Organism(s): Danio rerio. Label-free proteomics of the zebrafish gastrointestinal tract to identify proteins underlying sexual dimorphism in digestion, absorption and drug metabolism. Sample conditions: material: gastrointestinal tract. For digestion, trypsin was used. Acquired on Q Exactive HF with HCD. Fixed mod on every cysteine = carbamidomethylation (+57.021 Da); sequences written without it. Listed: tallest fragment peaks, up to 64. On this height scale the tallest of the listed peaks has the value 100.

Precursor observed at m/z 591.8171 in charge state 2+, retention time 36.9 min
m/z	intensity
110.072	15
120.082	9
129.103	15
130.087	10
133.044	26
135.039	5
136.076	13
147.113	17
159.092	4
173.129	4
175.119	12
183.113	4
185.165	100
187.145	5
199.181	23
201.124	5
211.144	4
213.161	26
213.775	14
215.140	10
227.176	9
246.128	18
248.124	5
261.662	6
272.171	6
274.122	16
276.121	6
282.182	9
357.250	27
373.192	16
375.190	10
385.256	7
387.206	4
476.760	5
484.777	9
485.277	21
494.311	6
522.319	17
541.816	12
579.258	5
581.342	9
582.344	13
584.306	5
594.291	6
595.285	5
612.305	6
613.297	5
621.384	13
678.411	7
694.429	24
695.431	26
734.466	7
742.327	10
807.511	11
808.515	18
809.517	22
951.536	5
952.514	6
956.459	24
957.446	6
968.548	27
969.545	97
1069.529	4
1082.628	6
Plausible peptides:
1. LITLYETSDK (prob. 90%)
Molecular formula: C53H87N11O19 | Precursor mass error: +1.4 ppm | Share of listed intensity explained: 14% | Cleavages seen: 4 of 9 | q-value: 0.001 | Observed mass: 1181.620 Da | Order not fixed by the main ion series: T3-L4, E6-D9
Fragment annotation: 147.113 -> y1 +K, 579.258 -> y5, 742.327 -> y6 +Y, 956.459 -> y8 +TL, 227.176 -> b2 +LI, 129.103 -> y1-18, 130.087 -> y1-17, 199.181 -> a2, 136.076 -> immonium Y
Probable second peptide in the scan: VICILSHPIK [z=2] - 213.161 -> b2, 357.250 -> y3, 373.192 -> b3, 494.311 -> y4, 581.342 -> y5, 694.429 -> y6, 807.511 -> y7